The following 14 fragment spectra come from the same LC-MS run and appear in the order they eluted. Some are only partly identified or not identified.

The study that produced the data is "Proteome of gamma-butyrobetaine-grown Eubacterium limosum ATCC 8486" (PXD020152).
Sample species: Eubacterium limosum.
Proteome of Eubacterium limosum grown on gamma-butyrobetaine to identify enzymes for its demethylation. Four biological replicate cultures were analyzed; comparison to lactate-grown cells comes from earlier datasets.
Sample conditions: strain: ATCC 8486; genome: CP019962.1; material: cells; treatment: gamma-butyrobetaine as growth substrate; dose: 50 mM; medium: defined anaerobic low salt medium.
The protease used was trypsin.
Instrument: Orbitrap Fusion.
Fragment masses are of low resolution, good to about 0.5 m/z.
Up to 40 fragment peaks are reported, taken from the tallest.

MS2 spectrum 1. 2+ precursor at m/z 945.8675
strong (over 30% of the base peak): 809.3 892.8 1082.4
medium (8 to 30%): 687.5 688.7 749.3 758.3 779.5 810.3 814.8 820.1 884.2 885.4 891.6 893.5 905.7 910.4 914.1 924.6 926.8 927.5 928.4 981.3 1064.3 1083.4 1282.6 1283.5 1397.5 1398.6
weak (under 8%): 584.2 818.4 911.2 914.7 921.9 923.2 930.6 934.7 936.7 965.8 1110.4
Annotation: no assignments
Interpretation: not identified
Observed mass: 1889.720 Da

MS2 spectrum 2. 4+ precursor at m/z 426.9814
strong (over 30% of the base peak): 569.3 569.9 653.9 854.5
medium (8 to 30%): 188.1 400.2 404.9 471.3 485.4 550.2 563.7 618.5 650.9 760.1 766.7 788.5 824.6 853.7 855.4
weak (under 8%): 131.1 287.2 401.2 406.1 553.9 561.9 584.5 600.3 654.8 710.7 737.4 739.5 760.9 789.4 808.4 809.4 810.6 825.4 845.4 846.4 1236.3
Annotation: no assignments
Interpretation: unassigned
Observed mass: 1703.896 Da

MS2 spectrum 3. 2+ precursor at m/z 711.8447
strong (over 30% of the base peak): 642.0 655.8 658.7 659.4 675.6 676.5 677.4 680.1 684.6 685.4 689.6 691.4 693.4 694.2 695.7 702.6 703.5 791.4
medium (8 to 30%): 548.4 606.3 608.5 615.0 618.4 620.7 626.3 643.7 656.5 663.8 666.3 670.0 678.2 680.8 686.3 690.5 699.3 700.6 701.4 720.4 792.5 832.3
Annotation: no assignments
Interpretation: unassigned
Observed mass: 1421.675 Da

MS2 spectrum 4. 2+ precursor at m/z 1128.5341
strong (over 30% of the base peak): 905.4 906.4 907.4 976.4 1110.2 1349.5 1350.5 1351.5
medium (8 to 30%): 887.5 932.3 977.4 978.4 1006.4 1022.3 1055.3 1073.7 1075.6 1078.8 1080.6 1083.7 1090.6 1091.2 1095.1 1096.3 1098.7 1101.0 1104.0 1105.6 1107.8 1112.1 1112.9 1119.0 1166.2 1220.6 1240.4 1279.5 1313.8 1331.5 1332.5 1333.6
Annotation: no assignments
Interpretation: no peptide assigned
Observed mass: 2255.054 Da

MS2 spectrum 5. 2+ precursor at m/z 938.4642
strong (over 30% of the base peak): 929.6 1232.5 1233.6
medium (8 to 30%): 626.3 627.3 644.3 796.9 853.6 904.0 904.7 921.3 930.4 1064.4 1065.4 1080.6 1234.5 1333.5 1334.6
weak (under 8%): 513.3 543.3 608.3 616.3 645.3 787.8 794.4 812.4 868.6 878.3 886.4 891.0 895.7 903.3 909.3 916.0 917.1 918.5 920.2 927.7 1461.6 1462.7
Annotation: no assignments
Interpretation: unknown
Observed mass: 1874.914 Da

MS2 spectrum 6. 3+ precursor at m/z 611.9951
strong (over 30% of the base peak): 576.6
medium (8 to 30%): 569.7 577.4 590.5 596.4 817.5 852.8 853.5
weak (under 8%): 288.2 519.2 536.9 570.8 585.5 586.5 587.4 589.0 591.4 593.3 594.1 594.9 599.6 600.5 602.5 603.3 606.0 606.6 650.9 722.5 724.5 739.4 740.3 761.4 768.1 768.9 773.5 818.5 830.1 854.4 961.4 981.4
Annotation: no assignments
Interpretation: no reliable match
Observed mass: 1832.963 Da

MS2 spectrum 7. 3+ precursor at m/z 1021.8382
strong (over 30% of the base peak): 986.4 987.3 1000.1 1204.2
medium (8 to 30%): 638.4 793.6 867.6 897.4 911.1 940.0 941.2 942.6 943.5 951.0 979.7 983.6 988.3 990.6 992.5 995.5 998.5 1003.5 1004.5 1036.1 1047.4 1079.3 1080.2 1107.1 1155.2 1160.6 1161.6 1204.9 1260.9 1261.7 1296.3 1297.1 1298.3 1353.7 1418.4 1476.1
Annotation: no assignments
Interpretation: not identified
Observed mass: 3062.493 Da

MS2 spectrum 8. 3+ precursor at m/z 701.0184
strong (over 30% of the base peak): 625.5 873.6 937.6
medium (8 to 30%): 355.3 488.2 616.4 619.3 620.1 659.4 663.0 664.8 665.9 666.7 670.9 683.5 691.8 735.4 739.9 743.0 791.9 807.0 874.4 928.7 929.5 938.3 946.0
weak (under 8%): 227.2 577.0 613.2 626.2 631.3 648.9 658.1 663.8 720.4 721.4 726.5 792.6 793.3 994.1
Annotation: no assignments
Interpretation: no peptide assigned
Observed mass: 2100.033 Da

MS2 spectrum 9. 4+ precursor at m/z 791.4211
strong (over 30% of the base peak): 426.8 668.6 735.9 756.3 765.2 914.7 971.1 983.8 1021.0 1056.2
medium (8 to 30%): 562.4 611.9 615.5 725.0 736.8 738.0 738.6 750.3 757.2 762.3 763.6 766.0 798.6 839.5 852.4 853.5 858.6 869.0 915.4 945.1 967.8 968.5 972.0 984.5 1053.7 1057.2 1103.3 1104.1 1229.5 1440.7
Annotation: no assignments
Interpretation: no peptide assigned
Observed mass: 3161.655 Da

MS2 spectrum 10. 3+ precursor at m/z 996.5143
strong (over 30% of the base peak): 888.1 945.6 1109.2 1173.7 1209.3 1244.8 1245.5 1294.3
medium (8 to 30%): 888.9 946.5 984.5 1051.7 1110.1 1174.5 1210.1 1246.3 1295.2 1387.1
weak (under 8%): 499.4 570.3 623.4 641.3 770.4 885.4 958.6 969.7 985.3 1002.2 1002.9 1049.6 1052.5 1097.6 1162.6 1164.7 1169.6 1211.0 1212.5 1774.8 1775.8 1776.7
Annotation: no assignments
Interpretation: unassigned
Observed mass: 2986.521 Da

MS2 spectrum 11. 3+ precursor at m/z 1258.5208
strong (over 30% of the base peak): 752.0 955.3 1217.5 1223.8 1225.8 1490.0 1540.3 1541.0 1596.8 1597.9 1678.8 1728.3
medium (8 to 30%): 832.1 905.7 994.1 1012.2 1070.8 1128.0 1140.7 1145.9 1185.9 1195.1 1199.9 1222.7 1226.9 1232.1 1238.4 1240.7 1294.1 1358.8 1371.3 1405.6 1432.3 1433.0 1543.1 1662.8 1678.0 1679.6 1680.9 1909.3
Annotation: no assignments
Interpretation: unknown
Observed mass: 3772.541 Da

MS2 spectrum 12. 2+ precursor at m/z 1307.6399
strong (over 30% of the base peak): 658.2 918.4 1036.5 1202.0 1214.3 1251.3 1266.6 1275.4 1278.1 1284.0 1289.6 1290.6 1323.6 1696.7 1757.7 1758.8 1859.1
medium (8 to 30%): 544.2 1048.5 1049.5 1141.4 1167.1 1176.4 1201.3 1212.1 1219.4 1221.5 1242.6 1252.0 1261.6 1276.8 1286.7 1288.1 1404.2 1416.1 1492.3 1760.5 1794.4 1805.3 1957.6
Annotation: no assignments
Interpretation: unassigned
Observed mass: 2613.265 Da

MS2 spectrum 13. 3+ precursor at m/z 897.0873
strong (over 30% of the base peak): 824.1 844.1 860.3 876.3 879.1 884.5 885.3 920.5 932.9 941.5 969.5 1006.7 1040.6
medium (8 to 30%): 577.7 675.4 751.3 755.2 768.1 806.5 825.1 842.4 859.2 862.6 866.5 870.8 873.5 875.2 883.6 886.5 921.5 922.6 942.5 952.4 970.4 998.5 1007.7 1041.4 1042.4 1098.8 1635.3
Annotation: no assignments
Interpretation: not identified
Observed mass: 2688.240 Da

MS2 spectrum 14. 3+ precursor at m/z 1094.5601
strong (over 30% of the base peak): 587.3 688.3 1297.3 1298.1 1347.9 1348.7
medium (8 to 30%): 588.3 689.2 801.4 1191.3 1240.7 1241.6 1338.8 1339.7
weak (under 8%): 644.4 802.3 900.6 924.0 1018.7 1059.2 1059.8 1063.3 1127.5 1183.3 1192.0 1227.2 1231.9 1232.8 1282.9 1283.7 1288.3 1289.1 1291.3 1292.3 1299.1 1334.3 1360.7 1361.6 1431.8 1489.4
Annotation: no assignments
Interpretation: no confident match
Observed mass: 3280.658 Da